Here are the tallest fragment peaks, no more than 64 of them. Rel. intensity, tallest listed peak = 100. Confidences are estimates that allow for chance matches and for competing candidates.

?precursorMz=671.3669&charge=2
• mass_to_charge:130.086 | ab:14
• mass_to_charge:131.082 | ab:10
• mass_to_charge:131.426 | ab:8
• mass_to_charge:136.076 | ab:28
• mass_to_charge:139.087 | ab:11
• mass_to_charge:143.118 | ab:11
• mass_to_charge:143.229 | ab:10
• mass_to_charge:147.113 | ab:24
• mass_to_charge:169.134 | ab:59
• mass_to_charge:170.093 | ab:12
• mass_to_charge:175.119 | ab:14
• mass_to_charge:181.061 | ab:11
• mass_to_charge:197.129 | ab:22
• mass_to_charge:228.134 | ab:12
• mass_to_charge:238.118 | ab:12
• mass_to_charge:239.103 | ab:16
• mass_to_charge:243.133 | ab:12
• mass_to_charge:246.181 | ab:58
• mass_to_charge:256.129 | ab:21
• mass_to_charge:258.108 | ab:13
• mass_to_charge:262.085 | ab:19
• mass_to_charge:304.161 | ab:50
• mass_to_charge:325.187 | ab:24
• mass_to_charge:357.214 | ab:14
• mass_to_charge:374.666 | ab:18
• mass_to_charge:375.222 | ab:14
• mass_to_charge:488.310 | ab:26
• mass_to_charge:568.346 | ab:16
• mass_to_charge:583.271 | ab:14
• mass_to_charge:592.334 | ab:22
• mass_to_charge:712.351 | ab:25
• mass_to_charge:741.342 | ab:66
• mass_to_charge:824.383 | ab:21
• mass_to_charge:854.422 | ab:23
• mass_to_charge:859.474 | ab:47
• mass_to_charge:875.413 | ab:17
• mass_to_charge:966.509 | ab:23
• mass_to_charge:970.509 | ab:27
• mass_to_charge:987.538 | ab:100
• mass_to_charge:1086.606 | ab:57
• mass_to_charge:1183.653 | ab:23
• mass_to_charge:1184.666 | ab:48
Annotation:
y1: 147.11
y2: 246.18
y3: 375.22
y4: 488.31
y7: 859.47
y8: 987.54
y9: 1086.61
y10: 1183.65
y10²⁺: 592.33
b2: 256.13
b6: 741.34
b7: 854.42
y1-NH3: 130.09
y3-H2O: 357.21
y8-NH3: 970.51
b2-H2O: 238.12
a1: 131.08
a2: 228.13
int(PV-CO): 169.13
int(PV): 197.13
int(EI): 243.13
int(QE): 258.11
int(PVQ): 325.19
int(PVQEE): 583.27
Best hit: [Carbamidomethyl]-TPVQEEIIEVK
Chance of being right: 0.85
Also possible: anything else [0.15]
PTMs: carbamidomethylation on the N-terminus
Formula: C59H100N14O21
Precursor mass error: +0.4 ppm
Protein match: Titin (Ttn, A2ASS6)
Residues: 10107-10117
Taxon: Mus musculus
Residues the ladder does not order: none

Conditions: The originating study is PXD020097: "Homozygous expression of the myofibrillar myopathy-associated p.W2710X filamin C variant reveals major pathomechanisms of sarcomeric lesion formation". The biological material was derived from Mus musculus. Recorded for this sample: material: soleus muscle fiber sarcoplasm, laser-microdissected; extract: tryptic digest. Proteins were subjected to digestion with trypsin. The spectra were recorded on Q Exactive.